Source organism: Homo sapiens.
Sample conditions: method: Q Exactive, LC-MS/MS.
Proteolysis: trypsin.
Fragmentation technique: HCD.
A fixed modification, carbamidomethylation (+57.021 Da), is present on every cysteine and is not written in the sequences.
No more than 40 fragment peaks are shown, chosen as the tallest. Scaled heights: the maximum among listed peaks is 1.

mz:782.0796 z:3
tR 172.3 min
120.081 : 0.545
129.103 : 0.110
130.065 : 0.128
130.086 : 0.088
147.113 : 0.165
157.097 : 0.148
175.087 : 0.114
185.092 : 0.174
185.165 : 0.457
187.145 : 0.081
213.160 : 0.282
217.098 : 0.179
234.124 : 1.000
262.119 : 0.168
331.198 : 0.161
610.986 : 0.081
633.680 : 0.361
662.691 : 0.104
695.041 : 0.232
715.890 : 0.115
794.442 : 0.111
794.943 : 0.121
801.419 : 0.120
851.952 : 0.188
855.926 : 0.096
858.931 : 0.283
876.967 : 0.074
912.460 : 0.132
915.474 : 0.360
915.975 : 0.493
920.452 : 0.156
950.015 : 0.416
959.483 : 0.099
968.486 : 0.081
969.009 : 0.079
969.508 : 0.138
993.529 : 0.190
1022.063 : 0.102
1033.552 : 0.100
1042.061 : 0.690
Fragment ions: 120.081 -> Imm-F; 129.103 -> y1-H2O; 130.086 -> y1-NH3; 147.113 -> y1; 157.097 -> PS-CO internal; 185.092 -> PS internal; 187.145 -> y3^2; 234.124 -> a2; 262.119 -> b2; 662.691 -> y18^3; 695.041 -> y19^3; 794.442 -> y14^2; 794.943 -> y14^2 M+1; 851.952 -> y15^2; 950.015 -> y17^2; 993.529 -> y18^2; 1033.552 -> y19-NH3^2; 1042.061 -> y19^2
Match: NFPSPVDAAFRQGHNSVFLIK
Conf.: 0.90
Mods: none; Elemental formula: C108H162N30O29; Backbone bonds with an ion: 7 of 20; From protein: Hemopexin (HPX, P02790); Residues: 92-112; Organism: Homo sapiens; Measured neutral mass: 2343.217 Da; Stretches of unproven order: N1-F2, P5-V6, A8-F18